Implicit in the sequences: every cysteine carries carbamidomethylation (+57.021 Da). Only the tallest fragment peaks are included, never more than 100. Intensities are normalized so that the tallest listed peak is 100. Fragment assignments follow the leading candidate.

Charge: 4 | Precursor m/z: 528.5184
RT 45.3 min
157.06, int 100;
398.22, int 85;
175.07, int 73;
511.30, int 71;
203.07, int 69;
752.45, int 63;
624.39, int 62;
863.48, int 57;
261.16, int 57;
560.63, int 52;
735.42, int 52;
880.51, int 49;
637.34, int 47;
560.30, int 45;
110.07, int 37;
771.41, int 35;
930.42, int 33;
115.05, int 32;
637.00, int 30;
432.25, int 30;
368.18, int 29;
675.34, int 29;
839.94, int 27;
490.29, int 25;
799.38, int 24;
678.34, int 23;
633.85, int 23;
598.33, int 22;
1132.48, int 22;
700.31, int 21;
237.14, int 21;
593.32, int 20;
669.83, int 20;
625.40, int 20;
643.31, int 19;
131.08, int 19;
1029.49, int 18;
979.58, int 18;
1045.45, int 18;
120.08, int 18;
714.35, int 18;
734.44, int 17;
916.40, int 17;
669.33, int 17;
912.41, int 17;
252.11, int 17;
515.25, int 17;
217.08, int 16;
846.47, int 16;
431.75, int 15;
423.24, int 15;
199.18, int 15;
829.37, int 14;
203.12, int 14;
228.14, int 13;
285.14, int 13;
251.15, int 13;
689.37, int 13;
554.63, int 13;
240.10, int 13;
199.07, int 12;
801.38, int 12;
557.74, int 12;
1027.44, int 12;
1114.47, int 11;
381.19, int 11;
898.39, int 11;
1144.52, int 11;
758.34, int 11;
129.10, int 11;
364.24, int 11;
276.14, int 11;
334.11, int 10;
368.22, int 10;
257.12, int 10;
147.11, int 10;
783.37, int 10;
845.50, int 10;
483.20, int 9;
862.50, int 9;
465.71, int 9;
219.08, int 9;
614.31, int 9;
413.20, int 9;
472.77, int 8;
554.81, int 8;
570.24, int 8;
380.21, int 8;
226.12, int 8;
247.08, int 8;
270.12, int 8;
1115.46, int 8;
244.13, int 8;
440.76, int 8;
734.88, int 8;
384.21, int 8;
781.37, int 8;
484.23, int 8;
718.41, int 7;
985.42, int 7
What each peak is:
110.07 imm(H)
120.08 imm(F)
129.10 y1-H2O
131.08 y2 2+
147.11 y1
175.07 a2
199.07 internal-SE-H2O
203.07 b2
217.08 internal-SE
219.08 internal-DM-CO
228.14 internal-VQ
237.14 internal-VH
244.13 y2-NH3
247.08 internal-DM
251.15 internal-LH
252.11 internal-HN
261.16 y2
276.14 internal-FQ
285.14 internal-HF
334.11 b3
364.24 internal-LLH
368.18 internal-MVH
368.22 y6-NH3 2+
380.21 y3-H2O
381.19 y3-NH3
398.22 y3
413.20 internal-HFQ
432.25 y7-NH3 2+
440.76 y7 2+
490.29 y8 2+
511.30 y4
515.25 internal-MVHF
554.81 y9 2+
557.74 b10-H2O 2+
560.30 y14 3+
560.63 y14 3+ isotope
570.24 b5
593.32 y15 3+
598.33 y10 2+
624.39 y5
633.85 y11 2+
637.00 y16 3+
637.34 y16 3+ isotope
675.34 y17 3+
735.42 y6-NH3
752.45 y6
771.41 y13 2+
839.94 y14 2+
863.48 y7-NH3
880.51 y7
898.39 b8-H2O
916.40 b8
979.58 y8
985.42 b9-H2O
1114.47 b10-H2O
1115.46 b10-NH3
1132.48 b10
Likeliest peptide: SDMVHFQASEVQQLLHNK
Match confidence: 0.99
PTMs: none
Calculated monoisotopic mass: 2110.0266 Da
Matched intensity: 68%
Protein match: PC-esterase domain-containing protein 1A (PCED1A, Q9H1Q7)
Residues: 16-33
Taxon: Homo sapiens

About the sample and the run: The specimen is from Homo sapiens. The proteins were cleaved with trypsin. The peptide ions were fragmented by HCD.